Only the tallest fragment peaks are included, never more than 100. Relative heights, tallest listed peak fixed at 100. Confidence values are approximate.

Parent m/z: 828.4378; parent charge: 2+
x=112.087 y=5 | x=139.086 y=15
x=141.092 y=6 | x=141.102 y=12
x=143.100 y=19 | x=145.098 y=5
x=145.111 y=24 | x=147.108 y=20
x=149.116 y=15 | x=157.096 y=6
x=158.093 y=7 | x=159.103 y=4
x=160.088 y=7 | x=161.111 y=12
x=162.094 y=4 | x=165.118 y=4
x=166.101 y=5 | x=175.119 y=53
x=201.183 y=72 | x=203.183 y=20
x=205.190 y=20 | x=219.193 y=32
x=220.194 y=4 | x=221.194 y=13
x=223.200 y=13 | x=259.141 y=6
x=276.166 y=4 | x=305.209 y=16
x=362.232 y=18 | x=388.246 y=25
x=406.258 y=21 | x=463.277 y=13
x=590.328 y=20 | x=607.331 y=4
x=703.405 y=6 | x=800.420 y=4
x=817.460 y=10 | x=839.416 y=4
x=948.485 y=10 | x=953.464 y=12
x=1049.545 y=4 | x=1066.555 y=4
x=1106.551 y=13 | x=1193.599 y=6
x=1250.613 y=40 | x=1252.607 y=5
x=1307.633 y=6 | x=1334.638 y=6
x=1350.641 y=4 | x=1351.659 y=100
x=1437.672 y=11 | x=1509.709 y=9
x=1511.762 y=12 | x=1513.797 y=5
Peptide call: (+304.21)-TGSGTMNLGGSLTR [confident]
Chemical formula: C60[13C]7H118N21[15N]O24S
Theoretical neutral mass: 1654.8615 Da
Precursor mass error: -0.3 ppm
Bonds covered: 10 of 13
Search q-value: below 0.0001
Observed mass: 1654.861 Da
Order not shown by the fragments: G9-L12
Fragment matches: 112.087 = imm R-NH3; 158.093 = y1-NH3; 175.119 = y1; 259.141 = y2-NH3; 276.166 = y2; 406.258 = b1; 463.277 = b2; 590.328 = y6; 607.331 = b4; 703.405 = y7; 800.420 = y8-NH3; 817.460 = y8; 839.416 = b6; 948.485 = y9; 953.464 = b7; 1049.545 = y10; 1066.555 = b8; 1106.551 = y11; 1193.599 = y12; 1250.613 = y13

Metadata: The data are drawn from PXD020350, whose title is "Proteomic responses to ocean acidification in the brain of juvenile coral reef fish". The biological material was derived from Acanthochromis polyacanthus. Whole brain proteins from AllPrep flow-through, acetone precipitated, urea lysis, trypsin digestion, Sep-Pak desalting, iTRAQ 8-plex labelling of pooled samples, SCX fractionation into 15 fractions, nanoLC-MS/MS on Q Exactive HF, positive mode, top-10 HCD, three technical replicates. Sample details: material: whole brain; time: juvenile, 5 weeks old; extract: protein, tryptic peptides, SCX fractionated; mixed channels: control and elevated CO2 (short-term, long-term, inter-generational) for sensitive and tolerant parental phenotypes. Cleaved with trypsin. Spectrometer: Q Exactive HF.